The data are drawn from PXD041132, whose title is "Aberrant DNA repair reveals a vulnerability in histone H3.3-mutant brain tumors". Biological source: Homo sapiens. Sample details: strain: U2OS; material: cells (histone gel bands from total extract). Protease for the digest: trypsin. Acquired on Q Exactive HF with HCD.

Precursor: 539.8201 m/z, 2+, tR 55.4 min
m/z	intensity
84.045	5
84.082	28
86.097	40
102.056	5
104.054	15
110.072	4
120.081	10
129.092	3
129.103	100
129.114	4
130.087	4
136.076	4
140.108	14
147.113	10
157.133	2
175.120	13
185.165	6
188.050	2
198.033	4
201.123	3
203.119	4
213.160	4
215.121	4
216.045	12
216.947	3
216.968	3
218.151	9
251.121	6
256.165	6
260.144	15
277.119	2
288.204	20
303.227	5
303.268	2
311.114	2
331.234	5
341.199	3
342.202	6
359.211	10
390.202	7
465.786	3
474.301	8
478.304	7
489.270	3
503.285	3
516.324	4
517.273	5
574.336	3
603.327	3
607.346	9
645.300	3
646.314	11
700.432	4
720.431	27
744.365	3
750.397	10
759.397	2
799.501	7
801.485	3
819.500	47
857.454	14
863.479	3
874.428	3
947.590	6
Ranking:
#1 MKVLEFLAK: 0.99
Error: +0.0 ppm; Intensity explained: 65%; Bond coverage: 8 of 8; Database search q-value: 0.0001; Measured neutral mass: 1077.626 Da; Order taken from the database: none
Labelled peaks: 84.045 -> Imm-E-H2O, 84.082 -> Imm-K-NH3, 86.097 -> Imm-L/I, 102.056 -> Imm-E, 104.054 -> Imm-M, 120.081 -> Imm-F, 129.103 -> y1-H2O, 130.087 -> y1-NH3, 147.113 -> y1, 201.123 -> y2-NH3, 218.151 -> y2, 260.144 -> b2, 331.234 -> y3, 341.199 -> b3-H2O, 342.202 -> internal VLE, 359.211 -> b3, 390.202 -> internal LEF, 465.786 -> y8-NH3 2+, 474.301 -> y8 2+, 478.304 -> y4, 489.270 -> internal VLEF, 503.285 -> internal LEFL, 607.346 -> y5, 720.431 -> y6, 801.485 -> y7-H2O, 819.500 -> y7, 947.590 -> y8